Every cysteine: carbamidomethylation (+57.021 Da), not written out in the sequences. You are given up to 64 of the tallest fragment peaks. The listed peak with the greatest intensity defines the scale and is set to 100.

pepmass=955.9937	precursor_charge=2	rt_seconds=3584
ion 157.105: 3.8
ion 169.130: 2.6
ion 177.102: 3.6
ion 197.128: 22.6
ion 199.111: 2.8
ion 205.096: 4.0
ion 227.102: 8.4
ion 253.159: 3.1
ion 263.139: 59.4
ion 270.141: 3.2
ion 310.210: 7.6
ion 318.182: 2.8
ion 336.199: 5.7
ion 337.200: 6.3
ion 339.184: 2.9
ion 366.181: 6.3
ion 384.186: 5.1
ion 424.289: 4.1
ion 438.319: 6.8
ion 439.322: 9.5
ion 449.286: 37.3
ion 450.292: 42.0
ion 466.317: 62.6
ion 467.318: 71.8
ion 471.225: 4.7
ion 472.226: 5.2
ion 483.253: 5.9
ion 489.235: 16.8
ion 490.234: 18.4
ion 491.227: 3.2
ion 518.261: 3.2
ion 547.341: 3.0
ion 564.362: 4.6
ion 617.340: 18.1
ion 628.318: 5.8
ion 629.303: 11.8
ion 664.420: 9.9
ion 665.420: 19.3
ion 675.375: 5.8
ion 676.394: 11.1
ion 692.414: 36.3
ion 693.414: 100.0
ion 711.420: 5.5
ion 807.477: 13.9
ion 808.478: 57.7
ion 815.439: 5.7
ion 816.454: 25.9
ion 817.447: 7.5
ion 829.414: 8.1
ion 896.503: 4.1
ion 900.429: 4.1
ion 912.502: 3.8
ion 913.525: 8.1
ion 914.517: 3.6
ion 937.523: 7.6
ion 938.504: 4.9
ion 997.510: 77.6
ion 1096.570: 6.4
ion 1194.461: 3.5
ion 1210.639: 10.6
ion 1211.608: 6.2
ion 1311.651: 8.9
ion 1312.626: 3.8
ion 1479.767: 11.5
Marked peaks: 518.261 = y5, 617.340 = y6, 829.414 = y8, 997.510 = y10, 1096.570 = y11, 1210.639 = y12, 1311.651 = y13, 1479.767 = y15, 205.096 = b2, 318.182 = b3, 177.102 = a2
First choice: GFLNPATNVPAPDVGTGQR, 99%
Mods: none; Elemental formula: C83H131N25O27; Monoisotopic mass: 1909.9646 Da; Precursor error: +4.3 ppm; Share of listed intensity explained: 16%; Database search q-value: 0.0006; Order taken from the database: G1-F2, P5-A6, P10-A11, P12-D13, G15-R19

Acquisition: Sample conditions: organism: Paraescarpia echinospica with endosymbiont; material: trophosome; setting: deep-sea cold seep. Protease used: trypsin. The spectra were recorded on LTQ Orbitrap.